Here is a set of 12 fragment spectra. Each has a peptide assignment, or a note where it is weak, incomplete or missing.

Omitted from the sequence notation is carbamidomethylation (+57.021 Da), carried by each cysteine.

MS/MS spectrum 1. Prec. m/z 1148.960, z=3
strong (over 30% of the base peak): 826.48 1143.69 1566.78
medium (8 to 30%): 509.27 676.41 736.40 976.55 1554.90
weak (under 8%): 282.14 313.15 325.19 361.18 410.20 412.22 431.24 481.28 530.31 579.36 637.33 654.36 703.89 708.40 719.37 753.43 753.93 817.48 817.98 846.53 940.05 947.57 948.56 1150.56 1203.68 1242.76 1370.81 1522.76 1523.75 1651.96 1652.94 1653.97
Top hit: none found

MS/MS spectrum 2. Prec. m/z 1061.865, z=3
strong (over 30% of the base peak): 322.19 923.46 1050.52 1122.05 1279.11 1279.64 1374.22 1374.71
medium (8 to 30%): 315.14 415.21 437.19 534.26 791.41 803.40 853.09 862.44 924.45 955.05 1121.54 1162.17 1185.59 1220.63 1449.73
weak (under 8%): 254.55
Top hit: no confident match

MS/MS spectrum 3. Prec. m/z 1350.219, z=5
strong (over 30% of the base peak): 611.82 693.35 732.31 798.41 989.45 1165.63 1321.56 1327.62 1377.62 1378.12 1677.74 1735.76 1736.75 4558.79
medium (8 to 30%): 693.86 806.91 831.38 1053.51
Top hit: unassigned

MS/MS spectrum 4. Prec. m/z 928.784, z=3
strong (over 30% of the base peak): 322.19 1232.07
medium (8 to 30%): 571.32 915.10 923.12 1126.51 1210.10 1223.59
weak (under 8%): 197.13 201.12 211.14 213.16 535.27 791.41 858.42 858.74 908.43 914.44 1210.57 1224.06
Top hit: no confident match

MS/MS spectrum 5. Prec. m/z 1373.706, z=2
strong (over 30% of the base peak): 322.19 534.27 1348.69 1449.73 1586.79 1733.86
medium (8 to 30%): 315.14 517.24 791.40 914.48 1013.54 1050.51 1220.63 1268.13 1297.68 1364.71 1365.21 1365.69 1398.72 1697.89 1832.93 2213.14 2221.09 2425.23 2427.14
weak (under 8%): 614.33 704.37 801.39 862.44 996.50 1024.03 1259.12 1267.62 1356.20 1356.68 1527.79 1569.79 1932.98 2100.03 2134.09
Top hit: unidentified

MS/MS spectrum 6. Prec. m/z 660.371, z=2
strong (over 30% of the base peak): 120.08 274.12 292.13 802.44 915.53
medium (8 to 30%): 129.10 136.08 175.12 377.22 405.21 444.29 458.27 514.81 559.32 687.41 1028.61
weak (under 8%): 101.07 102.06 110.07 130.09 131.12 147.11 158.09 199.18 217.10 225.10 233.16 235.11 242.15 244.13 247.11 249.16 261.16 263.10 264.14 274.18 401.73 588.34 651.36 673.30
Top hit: none found

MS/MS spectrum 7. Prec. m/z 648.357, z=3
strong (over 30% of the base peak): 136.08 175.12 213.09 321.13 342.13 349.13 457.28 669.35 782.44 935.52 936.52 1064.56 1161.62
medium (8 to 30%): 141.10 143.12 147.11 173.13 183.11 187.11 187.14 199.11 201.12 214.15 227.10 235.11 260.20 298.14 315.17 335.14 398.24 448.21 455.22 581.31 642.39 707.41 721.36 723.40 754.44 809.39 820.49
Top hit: no confident match

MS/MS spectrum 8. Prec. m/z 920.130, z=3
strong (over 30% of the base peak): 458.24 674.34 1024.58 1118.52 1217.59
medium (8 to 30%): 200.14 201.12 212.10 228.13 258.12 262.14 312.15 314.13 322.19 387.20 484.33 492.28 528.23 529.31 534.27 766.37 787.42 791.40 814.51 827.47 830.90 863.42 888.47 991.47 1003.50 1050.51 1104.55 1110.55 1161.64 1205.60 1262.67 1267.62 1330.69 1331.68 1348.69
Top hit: no confident match

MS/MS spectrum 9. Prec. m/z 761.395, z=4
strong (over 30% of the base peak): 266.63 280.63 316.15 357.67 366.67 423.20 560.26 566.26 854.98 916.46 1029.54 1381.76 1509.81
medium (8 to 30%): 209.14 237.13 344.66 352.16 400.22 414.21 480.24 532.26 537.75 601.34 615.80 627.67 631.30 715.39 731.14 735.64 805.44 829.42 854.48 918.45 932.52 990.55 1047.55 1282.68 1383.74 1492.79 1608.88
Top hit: unidentified

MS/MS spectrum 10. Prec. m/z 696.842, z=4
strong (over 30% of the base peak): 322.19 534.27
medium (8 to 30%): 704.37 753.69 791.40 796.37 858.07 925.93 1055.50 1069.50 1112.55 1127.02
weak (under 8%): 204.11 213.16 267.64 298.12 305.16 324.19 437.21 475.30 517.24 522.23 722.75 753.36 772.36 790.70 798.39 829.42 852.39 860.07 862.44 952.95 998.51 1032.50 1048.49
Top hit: none found

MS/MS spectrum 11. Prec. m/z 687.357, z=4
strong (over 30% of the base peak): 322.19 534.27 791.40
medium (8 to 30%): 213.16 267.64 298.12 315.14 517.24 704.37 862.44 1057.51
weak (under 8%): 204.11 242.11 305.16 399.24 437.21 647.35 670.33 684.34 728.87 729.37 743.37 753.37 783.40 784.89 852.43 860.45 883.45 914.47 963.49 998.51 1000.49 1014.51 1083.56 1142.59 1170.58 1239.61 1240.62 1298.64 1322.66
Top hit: unknown

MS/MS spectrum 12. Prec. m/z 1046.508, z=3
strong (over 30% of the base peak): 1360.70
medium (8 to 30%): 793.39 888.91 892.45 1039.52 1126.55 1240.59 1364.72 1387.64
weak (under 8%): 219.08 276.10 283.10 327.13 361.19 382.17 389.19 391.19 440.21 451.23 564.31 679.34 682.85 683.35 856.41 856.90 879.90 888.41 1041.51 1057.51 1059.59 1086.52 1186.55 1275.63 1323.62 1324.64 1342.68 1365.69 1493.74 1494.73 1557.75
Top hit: unknown

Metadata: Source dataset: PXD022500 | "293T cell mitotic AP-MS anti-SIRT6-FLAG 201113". Sample organism: Homo sapiens. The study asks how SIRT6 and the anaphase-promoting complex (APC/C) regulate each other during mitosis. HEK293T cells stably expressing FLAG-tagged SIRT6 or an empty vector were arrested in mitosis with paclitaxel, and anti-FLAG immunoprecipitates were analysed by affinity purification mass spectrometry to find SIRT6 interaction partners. Paclitaxel-arrested 293T cells lysed, anti-FLAG immunoprecipitation, SDS-PAGE, in-gel tryptic digestion; nano-LC C18 120 min gradient, Q Exactive HF-X DDA, ion trap CID MS/MS; Sequest HT/Proteome Discoverer and SAINT scoring. Experimental condition: strain: HEK293T; material: cells; treatment: paclitaxel (mitotic arrest); time: mitosis; medium: DMEM with 10% fetal bovine serum; extract: anti-FLAG immunoprecipitation, in-gel digest. Digestion protease: trypsin. The fragments were produced by HCD.